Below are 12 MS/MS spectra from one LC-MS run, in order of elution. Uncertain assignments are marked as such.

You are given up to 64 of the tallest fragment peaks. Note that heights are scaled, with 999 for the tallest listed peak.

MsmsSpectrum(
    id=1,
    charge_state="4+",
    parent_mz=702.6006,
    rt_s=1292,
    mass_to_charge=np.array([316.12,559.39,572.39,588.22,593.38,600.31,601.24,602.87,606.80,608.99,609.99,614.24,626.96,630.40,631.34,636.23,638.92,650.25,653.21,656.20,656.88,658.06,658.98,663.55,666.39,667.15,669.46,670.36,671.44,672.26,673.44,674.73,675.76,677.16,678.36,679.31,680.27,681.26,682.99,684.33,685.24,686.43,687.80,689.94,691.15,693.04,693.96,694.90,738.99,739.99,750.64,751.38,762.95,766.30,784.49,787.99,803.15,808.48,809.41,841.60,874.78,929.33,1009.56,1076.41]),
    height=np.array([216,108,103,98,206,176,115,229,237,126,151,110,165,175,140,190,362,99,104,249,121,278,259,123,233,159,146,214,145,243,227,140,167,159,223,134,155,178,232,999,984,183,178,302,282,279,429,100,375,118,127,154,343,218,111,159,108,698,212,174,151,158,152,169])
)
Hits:
1) SVVVHAGEDDLGKGGN[Deamidated]QASLQNGNAGRR (prob. 0.40)
2) SVVVHAGEDDLGKGGNQASLQN[Deamidated]GNAGRR (prob. 0.30)
3) SVVVHAGEDDLGKGGNQASLQNGN[Deamidated]AGRR (prob. 0.15)
4) SVVVHAGEDDLGKGGNQ[Deamidated]ASLQNGNAGRR (prob. 0.05)
Fragment annotation (first sequence):
mz,ion
808.48,y24³⁺
693.96,y13²⁺
738.99,y22³⁺
638.92,y19³⁺
762.95,y23³⁺
682.99,b14²⁺
593.38,b6
630.40,y6
1009.56,b10
650.25,b7

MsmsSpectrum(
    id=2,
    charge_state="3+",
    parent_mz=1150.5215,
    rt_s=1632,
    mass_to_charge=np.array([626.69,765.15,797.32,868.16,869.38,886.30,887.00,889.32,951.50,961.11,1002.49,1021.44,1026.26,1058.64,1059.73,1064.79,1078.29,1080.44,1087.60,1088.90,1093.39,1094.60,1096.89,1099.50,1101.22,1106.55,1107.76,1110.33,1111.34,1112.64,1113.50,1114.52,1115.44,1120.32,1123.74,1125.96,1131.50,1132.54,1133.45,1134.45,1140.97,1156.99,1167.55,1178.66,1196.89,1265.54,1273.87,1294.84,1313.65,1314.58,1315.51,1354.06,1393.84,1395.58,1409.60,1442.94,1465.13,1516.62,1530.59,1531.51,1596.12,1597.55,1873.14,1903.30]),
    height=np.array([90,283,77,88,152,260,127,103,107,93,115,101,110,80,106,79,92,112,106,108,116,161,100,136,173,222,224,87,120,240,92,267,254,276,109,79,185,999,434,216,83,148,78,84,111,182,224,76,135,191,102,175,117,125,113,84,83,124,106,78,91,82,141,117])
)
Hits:
1) QKSDAEEDGVTGSQDEEDSKPKAEEDEILNR isolated at M+1 (prob. 0.90)
Fragment annotation:
mz,ion
1132.54,a11
886.30,b8-NH3
1273.87,y23²⁺
1313.65,y11
887.00,y15²⁺
1395.58,y25²⁺
951.50,y16²⁺
961.11,b18²⁺
797.32,y21³⁺

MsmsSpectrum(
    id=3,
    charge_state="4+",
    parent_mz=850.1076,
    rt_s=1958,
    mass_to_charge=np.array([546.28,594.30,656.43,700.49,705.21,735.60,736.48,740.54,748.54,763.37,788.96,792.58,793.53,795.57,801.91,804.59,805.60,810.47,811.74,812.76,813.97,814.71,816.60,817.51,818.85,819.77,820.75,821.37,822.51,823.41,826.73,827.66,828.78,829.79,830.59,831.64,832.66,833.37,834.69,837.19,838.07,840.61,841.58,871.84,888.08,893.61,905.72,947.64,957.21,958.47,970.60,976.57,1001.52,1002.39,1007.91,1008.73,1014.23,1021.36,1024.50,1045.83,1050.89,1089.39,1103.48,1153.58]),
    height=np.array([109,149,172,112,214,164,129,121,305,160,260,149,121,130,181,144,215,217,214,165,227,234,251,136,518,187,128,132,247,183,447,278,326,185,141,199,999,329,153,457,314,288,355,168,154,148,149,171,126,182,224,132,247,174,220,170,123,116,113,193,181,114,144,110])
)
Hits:
1) SC[Carbamidomethyl]KDLDEC[Carbamidomethyl]ALGTHNC[Carbamidomethyl]SEAETC[Carbamidomethyl]HNIQGSFR isolated at M+1 (prob. 0.30)
2) SC[Carbamidomethyl]KDLDEC[Carbamidomethyl]ALGTHNC[Carbamidomethyl]SEAETC[Carbamidomethyl]HN[Deamidated]IQGSFR (prob. 0.25)
3) SC[Carbamidomethyl]KDLDEC[Carbamidomethyl]ALGTHN[Deamidated]C[Carbamidomethyl]SEAETC[Carbamidomethyl]HNIQGSFR (prob. 0.10)
4) none of these (prob. 0.35)
Fragment annotation (first sequence):
mz,ion
818.85,y14²⁺
958.47,y8
594.30,y5
821.37,y7
1089.39,b19²⁺

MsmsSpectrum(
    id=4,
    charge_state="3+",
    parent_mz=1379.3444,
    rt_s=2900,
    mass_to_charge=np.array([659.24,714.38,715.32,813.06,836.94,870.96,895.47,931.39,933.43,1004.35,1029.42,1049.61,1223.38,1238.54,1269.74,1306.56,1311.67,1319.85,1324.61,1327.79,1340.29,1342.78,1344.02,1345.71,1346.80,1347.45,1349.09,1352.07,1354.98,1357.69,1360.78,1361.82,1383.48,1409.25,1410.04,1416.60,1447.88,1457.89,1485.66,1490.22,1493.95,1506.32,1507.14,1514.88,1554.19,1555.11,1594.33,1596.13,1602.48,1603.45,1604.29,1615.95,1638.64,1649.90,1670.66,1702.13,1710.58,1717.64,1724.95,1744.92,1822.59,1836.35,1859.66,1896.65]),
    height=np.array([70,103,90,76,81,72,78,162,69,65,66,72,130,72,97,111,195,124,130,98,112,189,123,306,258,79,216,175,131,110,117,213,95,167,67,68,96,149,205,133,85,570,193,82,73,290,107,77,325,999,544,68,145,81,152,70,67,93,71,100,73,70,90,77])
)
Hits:
1) ALDEVTSSQPPPPPPPPPPTQEAQ[Deamidated]ETTPSLDEELSKEAK (prob. 0.35)
2) ALDEVTSSQPPPPPPPPPPTQ[Deamidated]EAQETTPSLDEELSKEAK (prob. 0.30)
3) none of these (prob. 0.35)
Fragment annotation (first sequence):
mz,ion
1603.45,y30²⁺
1506.32,y28²⁺
1602.48,b31²⁺
1345.71,y12
1555.11,y29²⁺
1346.80,y12 13C
1409.25,y26²⁺
931.39,b9
1457.89,y27²⁺
1319.85,b13
1360.78,y25²⁺
1327.79,y12-H2O
1822.59,b35-H2O²⁺
933.43,y8
1416.60,b14

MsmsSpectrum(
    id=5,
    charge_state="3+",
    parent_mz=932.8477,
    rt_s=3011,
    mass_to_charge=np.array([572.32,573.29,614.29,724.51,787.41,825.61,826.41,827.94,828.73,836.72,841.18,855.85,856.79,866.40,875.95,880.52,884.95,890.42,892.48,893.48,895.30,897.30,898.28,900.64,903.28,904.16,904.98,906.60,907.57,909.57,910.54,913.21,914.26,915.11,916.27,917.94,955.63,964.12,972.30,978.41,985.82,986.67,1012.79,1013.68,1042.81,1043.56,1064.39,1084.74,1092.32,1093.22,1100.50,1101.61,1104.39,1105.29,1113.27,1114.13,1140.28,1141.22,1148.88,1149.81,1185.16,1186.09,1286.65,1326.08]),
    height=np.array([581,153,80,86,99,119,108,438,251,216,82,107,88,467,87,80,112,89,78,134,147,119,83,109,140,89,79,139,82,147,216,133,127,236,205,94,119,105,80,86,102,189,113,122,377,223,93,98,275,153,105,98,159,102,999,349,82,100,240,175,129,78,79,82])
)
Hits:
1) AEN[Deamidated]GKLVINGKPITIFQERDPTNIK (prob. 0.75)
2) AENGKLVIN[Deamidated]GKPITIFQERDPTNIK (prob. 0.10)
3) none of these (prob. 0.15)
Fragment annotation (first sequence):
mz,ion
1113.27,b20²⁺
572.32,y5
866.40,y23³⁺
827.94,y22³⁺
1042.81,y18²⁺
1092.32,y19²⁺
1148.88,y20²⁺
836.72,y14²⁺
573.29,y5 13C
913.21,b17²⁺
900.64,y15²⁺
1100.50,y9
614.29,b6
892.48,y15-NH3²⁺

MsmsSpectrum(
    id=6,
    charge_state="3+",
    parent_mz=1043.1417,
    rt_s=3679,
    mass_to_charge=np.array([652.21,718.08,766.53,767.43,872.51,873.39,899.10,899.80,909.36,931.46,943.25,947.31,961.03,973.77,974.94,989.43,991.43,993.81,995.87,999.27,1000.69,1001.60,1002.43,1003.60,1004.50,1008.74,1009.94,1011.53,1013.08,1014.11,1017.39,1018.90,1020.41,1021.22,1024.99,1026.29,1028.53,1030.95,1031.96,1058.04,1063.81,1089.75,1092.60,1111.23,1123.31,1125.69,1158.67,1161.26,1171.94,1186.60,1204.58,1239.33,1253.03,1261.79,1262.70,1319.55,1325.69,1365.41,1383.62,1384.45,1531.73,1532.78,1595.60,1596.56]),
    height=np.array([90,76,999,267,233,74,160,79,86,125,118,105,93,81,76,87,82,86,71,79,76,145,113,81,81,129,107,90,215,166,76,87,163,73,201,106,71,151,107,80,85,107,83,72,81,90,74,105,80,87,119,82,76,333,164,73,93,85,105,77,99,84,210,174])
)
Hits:
1) MGFGPDPTFSSC[Carbamidomethyl]VPDPPVISEEKGPC[Carbamidomethyl]YR isolated at M+1 (prob. 0.90)
Fragment annotation:
mz,ion
766.53,y13²⁺
1261.79,y22²⁺
872.51,y15²⁺
1595.60,b15
1596.56,b15 13C
1001.60,b19²⁺
1383.62,b13
1531.73,y13
652.21,y5
1125.69,y9
909.36,y7
1532.78,y13 13C
999.27,y27³⁺
1384.45,b13 13C
718.08,y12²⁺

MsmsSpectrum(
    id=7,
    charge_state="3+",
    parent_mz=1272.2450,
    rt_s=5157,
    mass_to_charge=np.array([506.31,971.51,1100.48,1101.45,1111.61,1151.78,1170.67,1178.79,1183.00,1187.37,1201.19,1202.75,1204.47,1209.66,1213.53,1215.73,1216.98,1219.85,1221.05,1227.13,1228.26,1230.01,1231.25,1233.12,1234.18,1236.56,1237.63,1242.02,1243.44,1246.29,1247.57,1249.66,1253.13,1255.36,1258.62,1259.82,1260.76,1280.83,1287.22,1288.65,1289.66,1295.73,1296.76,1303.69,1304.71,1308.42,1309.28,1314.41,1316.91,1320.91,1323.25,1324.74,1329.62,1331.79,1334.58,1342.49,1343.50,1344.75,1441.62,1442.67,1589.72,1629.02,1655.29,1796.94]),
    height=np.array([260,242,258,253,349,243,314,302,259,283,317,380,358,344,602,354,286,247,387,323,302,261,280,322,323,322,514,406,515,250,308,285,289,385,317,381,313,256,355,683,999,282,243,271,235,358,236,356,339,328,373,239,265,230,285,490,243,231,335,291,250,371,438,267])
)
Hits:
1) GSDWLGDQDAIHYMTEQAPASVVELENYGMPFSR isolated at M+1 (prob. 0.80)
2) none of these (prob. 0.20)
Fragment annotation:
mz,ion
1213.53,y10
1342.49,y11
1259.82,y22²⁺
1441.62,y12
1236.56,b23²⁺
1178.79,y21²⁺
1442.67,y12 13C
1253.13,y33³⁺
1187.37,b22²⁺
1295.73,b12
506.31,y4
1100.48,y9
1589.72,b14
1296.76,b12 13C
1343.50,y11 13C
971.51,y8

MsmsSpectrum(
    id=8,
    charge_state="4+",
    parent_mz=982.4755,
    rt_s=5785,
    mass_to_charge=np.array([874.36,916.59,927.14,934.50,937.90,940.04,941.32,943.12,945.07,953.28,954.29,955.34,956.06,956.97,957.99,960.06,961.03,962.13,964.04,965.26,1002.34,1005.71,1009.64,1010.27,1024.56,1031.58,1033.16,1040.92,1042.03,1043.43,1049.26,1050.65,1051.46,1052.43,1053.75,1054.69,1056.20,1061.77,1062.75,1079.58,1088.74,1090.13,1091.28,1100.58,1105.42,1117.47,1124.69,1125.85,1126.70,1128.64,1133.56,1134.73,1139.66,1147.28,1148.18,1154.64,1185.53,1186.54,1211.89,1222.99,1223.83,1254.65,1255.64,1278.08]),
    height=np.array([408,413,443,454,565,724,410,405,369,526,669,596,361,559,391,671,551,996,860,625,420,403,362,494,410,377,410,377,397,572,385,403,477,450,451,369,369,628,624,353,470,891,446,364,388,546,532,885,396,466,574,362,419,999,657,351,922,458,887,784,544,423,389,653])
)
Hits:
1) LGSDEKEIMKELMENGPVQALMEVHEDFFLYQR isolated at M+1 (prob. 0.40)
2) LGSDEKEIMKELMEN[Deamidated]GPVQALMEVHEDFFLYQR (prob. 0.10)
3) none of these (prob. 0.50)
Fragment annotation (first sequence):
mz,ion
1147.28,y19²⁺
1090.13,y18²⁺
1061.77,y17²⁺
1117.47,y8
1254.65,y9
1255.64,y9 13C

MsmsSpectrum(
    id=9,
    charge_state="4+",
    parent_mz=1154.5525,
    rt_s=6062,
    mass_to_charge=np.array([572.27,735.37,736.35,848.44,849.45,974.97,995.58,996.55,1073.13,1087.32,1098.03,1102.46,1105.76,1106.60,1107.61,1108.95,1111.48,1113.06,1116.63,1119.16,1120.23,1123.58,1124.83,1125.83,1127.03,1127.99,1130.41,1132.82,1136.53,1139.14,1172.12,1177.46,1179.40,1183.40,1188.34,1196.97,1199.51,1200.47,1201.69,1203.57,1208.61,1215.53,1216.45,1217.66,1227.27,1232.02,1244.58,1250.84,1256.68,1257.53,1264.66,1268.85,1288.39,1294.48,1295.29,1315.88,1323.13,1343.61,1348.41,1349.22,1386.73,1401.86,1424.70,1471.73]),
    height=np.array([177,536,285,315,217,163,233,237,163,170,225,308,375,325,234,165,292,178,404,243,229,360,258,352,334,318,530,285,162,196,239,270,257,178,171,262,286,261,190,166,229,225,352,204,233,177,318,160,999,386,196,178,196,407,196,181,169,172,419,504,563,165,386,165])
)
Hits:
1) ENDDVVSEDLVQQDVQDLYEAGELKWGTDEAQFIYILGNR isolated at M+1 (prob. 0.85)
2) none of these (prob. 0.15)
Fragment annotation:
mz,ion
735.37,y6
1116.63,b10
1105.76,y19²⁺ or y9-H2O
1123.58,y9
848.44,y7
736.35,y6 13C
995.58,y8
1215.53,b11
849.45,y7 13C
572.27,y5
1232.02,b22²⁺
1343.61,b12 or y23²⁺
1471.73,b13

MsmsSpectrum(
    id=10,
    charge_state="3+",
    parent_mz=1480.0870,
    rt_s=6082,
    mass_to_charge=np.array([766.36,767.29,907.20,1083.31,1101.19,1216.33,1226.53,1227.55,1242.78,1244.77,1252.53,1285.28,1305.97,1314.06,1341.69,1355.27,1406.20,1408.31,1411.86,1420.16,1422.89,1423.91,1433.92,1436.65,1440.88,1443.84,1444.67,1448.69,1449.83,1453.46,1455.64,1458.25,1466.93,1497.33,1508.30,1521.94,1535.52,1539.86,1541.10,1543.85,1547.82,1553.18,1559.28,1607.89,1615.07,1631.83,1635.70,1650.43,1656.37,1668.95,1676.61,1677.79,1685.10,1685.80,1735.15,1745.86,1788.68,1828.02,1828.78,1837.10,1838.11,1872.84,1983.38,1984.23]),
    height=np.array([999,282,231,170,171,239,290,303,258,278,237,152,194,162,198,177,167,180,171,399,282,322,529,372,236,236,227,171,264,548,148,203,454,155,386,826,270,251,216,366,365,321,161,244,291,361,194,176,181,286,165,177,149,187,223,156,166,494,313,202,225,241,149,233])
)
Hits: unidentified

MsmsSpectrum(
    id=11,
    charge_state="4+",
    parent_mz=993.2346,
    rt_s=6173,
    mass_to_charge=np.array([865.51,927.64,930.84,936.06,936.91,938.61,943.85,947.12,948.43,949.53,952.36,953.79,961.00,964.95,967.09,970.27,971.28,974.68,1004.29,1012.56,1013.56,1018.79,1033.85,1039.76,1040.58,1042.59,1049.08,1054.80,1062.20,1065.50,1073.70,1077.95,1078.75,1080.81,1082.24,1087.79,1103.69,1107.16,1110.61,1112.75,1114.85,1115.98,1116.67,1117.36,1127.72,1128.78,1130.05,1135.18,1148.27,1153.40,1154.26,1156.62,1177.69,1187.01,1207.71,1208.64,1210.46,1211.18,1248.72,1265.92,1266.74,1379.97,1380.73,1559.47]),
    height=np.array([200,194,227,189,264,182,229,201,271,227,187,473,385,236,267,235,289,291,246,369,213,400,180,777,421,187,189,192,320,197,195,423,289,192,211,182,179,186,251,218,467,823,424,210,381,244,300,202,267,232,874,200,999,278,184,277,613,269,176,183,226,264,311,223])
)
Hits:
1) VEIVAINDPFIDLNYMVYMFQYDSTHGKFN[Deamidated]GTVK (prob. 0.80)
2) VEIVAINDPFIDLNYMVYMFQ[Deamidated]YDSTHGKFNGTVK (prob. 0.10)
3) none of these (prob. 0.10)
Fragment annotation (first sequence):
mz,ion
1115.98,y28³⁺
1039.76,y26³⁺
1210.46,y31³⁺
1077.95,y27³⁺
1127.72,y19²⁺
1012.56,y17²⁺
1062.20,y18²⁺

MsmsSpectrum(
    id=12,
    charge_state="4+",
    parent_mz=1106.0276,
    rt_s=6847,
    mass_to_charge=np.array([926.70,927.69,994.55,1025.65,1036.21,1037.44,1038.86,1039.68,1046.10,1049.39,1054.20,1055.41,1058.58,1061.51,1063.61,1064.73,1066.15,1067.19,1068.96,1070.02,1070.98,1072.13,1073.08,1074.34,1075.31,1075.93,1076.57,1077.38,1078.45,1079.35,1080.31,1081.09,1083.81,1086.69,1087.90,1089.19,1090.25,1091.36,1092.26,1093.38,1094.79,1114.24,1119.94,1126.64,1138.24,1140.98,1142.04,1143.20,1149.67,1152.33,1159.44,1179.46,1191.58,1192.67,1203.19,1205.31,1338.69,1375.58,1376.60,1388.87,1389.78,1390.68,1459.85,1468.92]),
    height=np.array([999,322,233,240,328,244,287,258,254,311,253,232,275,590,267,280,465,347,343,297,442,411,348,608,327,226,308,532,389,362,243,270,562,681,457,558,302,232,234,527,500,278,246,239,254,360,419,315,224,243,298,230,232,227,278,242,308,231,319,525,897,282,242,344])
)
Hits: no peptide assigned

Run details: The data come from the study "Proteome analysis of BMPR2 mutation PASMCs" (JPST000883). The material is from Mus musculus. Recorded for this sample: material: pulmonary artery smooth muscle cells; treatment: hypoxia. Digestion was done with trypsin. Run on Orbitrap Fusion ETD. Expect fragment mass errors of up to 0.5 m/z.